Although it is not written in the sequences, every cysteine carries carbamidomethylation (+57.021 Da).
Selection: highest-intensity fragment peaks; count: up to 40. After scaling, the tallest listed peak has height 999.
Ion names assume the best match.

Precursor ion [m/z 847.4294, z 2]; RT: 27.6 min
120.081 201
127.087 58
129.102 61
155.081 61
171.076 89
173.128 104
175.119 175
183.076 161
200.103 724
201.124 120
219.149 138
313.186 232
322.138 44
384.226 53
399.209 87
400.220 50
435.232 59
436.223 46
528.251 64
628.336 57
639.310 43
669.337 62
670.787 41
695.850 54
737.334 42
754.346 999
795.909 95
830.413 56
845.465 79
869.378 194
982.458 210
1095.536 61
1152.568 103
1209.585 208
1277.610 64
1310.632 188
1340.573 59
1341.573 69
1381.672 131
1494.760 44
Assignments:
175.119  y1
399.209  y3
528.251  y4
754.346  y6
869.378  y7
982.458  y8
1095.536  y9
1152.568  y10
1209.585  y11
1310.632  y12
1381.672  y13
1494.760  y14
200.103  b2
313.186  b3
384.226  b4
183.076  b2-NH3
Possible sequences:
1) AQIATGGIIDPEESHR (0.99)
PTMs: none
Chemical formula: C71H116N22O26
Monoisotopic mass: 1692.8431 Da
Precursor mass error: +0.7 ppm
Intensity explained: 67%
Cleavages seen: 12 of 15
Source protein: Plectin (PLEC, Q15149)
Protein positions: 4182-4197
Protein's organism: Homo sapiens
Stretches of unproven order: A1-Q2, P11-E12, S14-H15

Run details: The sample material stems from Homo sapiens. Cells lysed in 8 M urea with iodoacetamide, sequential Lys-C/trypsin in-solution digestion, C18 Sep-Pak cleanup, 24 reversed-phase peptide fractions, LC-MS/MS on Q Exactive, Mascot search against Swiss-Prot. Experimental condition: run type: fraction series; strain: MHCC97H; material: cells; health: hepatocellular carcinoma; method: Q Exactive, data-dependent LC-MS/MS. Fragment ions were generated by HCD.